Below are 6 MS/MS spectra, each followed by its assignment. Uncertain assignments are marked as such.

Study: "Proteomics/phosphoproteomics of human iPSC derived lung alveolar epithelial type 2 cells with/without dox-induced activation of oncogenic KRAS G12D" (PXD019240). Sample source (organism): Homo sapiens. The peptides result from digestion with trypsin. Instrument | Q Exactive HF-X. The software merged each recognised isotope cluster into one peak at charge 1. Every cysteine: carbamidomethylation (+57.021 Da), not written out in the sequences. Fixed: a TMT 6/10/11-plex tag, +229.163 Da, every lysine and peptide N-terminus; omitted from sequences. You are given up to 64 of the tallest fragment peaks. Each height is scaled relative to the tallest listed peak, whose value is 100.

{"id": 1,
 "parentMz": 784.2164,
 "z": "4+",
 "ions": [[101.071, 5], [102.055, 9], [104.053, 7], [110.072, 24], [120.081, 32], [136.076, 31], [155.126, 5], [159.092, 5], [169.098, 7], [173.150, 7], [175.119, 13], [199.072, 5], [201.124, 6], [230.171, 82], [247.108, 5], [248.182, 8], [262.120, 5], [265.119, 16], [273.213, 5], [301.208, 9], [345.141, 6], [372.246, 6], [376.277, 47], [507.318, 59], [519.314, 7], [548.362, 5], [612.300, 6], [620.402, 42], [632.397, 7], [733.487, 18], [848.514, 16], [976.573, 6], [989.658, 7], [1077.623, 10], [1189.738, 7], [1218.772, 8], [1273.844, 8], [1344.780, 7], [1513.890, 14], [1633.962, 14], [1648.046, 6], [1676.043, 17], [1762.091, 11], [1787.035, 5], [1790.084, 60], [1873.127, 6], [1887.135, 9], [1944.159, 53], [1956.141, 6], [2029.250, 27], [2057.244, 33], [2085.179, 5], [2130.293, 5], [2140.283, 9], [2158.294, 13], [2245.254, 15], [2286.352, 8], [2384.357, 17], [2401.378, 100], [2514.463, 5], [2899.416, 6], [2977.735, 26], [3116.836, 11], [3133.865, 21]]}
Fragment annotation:
y1: 376.277
y2: 507.318
y3: 620.402
y4: 733.487
y5: 848.514
y6: 976.573
y7: 1077.623
y10: 1344.780
b1: 301.208
b2: 372.246
b3: 519.314
b4: 632.397
b5: 989.658
b7: 1189.738
b9: 1676.043
b10: 1790.084
b11: 1887.135
b12: 1944.159
b13: 2057.244
b14: 2158.294
b15: 2286.352
b16: 2401.378
b17: 2514.463
b14-H2O: 2140.283
b16-NH3: 2384.357
a1: 273.213
a9: 1648.046
a10: 1762.091
a13: 2029.250
a14: 2130.293
precursor: 3133.865
internal TQD: 345.141
internal PGLTQD: 612.300
immonium Q: 101.071
immonium E: 102.055
immonium M: 104.053
immonium F: 120.081
whole tag: 230.171
Assignment: AAFIKAEKENPGLTQDIIMK [0.99]
PTMs: only the fixed ones
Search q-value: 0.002

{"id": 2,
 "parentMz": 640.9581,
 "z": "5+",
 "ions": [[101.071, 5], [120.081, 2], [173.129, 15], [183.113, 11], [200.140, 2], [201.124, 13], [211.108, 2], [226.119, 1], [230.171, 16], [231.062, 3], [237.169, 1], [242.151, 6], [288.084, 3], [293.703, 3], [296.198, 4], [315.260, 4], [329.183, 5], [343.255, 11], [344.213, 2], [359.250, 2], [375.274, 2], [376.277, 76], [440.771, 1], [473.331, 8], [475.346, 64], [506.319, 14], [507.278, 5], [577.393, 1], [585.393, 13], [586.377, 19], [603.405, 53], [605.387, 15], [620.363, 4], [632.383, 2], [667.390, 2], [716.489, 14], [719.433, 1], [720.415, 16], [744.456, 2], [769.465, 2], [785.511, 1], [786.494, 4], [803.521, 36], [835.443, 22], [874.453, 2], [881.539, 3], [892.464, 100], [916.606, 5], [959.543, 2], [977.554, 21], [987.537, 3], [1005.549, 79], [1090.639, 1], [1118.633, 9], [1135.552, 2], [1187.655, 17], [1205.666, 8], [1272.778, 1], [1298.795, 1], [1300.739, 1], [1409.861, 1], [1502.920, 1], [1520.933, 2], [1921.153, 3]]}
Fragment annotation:
y1: 376.277
y2: 473.331
y2++: 237.169
b1: 344.213
b2: 507.278
b3: 620.363
b4: 719.433
b8: 1135.552
y1-NH3: 359.250
immonium Q: 101.071
immonium F: 120.081
whole tag: 230.171
Assignment: NYIVEDGDIIFFKFNTPQQPK [0.90]
PTMs: only the fixed ones
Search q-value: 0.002

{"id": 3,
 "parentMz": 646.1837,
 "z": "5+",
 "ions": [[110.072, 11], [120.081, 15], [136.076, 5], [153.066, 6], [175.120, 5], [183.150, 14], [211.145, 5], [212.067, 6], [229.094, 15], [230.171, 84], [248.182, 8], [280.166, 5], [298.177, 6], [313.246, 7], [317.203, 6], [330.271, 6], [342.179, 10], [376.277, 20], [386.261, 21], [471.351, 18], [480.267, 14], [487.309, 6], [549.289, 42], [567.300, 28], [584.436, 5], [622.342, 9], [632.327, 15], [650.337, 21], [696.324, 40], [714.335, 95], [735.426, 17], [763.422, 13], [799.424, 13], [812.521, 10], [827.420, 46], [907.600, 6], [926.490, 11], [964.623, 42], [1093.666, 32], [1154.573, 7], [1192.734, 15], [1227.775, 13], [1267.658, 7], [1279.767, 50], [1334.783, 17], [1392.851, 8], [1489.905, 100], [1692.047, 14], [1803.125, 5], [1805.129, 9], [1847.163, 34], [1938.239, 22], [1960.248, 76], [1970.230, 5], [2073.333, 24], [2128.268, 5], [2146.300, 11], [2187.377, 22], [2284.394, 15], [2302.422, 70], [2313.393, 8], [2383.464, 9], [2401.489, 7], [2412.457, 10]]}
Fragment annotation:
y1: 376.277
y4: 907.600
y5: 964.623
y6: 1093.666
y7: 1192.734
y8: 1279.767
y9: 1392.851
y10: 1489.905
y11: 1847.163
y12: 1960.248
y13: 2073.333
y14: 2187.377
b1: 317.203
b2: 480.267
b3: 567.300
b4: 714.335
b5: 827.420
b6: 926.490
b8: 1154.573
b9: 1267.658
y15-NH3: 2284.394
y16-NH3: 2383.464
b3-H2O: 549.289
b4-CH4SO: 650.337
b4-H2O: 696.324
b5-CH4SO: 763.422
a5: 799.424
internal PI-CO: 183.150
internal PI: 211.145
internal NN: 229.094
internal PIS-H2O: 280.166
internal PIS: 298.177
internal NNL: 342.179
internal LK: 471.351
internal LLK: 584.436
immonium Y: 136.076
whole tag: 230.171
Assignment: SYSM[Oxidation]IVNNLLKPISVEGSSKK [0.99]
PTMs: oxidation on M4
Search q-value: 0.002

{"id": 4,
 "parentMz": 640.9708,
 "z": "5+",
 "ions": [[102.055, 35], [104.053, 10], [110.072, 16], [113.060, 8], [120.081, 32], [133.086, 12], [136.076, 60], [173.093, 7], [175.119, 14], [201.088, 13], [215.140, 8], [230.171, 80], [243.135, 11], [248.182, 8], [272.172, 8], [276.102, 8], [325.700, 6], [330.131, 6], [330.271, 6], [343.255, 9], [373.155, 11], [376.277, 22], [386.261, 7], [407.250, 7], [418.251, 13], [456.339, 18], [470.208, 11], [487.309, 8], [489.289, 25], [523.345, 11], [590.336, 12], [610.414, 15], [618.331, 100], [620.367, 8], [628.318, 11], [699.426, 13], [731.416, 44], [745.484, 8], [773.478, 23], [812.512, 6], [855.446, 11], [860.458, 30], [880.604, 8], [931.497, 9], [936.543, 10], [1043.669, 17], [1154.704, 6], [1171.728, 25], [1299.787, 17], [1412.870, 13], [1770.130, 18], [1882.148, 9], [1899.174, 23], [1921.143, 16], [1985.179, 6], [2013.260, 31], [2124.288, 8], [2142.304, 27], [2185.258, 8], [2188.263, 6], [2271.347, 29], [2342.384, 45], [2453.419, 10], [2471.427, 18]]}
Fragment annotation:
y1: 376.277
y2: 523.345
y3: 880.604
y4: 1043.669
y5: 1171.728
y6: 1299.787
y7: 1412.870
y8: 1770.130
y9: 1899.174
b2: 418.251
b3: 489.289
b4: 618.331
b5: 731.416
b6: 860.458
b7: 931.497
y5-NH3: 1154.704
y9-NH3: 1882.148
y11-NH3: 2124.288
a4: 590.336
internal TA: 173.093
internal AE: 201.088
internal EL-CO: 215.140
internal EL: 243.135
internal EAE: 330.131
internal EK: 487.309
immonium E: 102.055
immonium F: 120.081
immonium Y: 136.076
whole tag: 230.171
Assignment: STAELEAEELEKLQQYKFK [0.99]
PTMs: only the fixed ones
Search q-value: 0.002

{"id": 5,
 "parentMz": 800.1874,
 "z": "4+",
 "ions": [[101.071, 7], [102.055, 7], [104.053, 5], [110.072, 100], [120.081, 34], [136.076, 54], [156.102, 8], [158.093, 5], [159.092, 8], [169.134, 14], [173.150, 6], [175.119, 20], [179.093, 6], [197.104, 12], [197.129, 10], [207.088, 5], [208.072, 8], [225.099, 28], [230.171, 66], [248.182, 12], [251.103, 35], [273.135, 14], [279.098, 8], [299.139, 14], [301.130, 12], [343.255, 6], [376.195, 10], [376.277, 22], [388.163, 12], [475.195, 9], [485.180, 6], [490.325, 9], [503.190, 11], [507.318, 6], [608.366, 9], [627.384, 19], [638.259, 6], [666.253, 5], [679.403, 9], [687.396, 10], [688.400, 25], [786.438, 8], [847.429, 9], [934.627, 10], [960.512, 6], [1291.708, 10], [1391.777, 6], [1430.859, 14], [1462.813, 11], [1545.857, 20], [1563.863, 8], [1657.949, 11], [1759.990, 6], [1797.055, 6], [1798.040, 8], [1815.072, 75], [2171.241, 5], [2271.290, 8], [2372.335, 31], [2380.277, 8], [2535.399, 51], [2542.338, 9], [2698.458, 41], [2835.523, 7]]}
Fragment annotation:
y1: 376.277
y2: 507.318
y3: 608.366
y4: 679.403
b5: 786.438
b10: 1291.708
immonium Q: 101.071
immonium E: 102.055
immonium M: 104.053
immonium H: 110.072
immonium F: 120.081
immonium W: 159.092
whole tag: 230.171
Assignment: AGELWLPHGTVATPVFMPVGTQATMK [0.60]; alternatively none of these [0.40]

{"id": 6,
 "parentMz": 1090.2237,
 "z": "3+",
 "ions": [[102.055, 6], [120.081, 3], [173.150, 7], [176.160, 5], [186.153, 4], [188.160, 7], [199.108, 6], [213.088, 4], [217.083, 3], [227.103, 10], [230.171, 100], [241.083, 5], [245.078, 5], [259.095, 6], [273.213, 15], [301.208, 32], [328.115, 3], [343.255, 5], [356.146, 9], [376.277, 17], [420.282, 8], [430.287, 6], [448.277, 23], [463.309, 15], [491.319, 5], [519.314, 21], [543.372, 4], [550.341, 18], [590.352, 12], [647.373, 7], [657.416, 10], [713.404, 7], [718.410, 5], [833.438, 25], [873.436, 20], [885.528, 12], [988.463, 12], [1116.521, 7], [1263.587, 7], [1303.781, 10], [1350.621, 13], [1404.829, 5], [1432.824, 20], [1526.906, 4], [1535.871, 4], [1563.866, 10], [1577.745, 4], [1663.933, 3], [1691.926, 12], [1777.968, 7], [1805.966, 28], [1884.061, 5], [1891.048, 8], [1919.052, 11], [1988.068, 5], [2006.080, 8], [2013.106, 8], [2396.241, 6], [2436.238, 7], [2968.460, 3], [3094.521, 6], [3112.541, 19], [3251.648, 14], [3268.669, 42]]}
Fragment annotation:
y1: 376.277
y2: 463.309
y3: 550.341
y4: 713.404
y5: 873.436
y6: 988.463
y7: 1116.521
y8: 1263.587
y9: 1350.621
y11: 1577.745
y16: 2436.238
y22: 2968.460
b1: 301.208
b2: 448.277
b3: 519.314
b4: 590.352
b5: 647.373
b6: 718.410
b7: 833.438
b9: 1303.781
b10: 1432.824
b11: 1563.866
b12: 1691.926
b13: 1805.966
b14: 1919.052
b15: 2006.080
b18: 2396.241
b15-H2O: 1988.068
a1: 273.213
a2: 420.282
a3: 491.319
a10: 1404.829
a11: 1535.871
a12: 1663.933
a13: 1777.968
a14: 1891.048
precursor: 3268.669
internal ADIK: 657.416
immonium E: 102.055
immonium F: 120.081
whole tag: 230.171
Assignment: AFAAGADIKEMQNLSFQDCYSSK [0.99]
PTMs: only the fixed ones
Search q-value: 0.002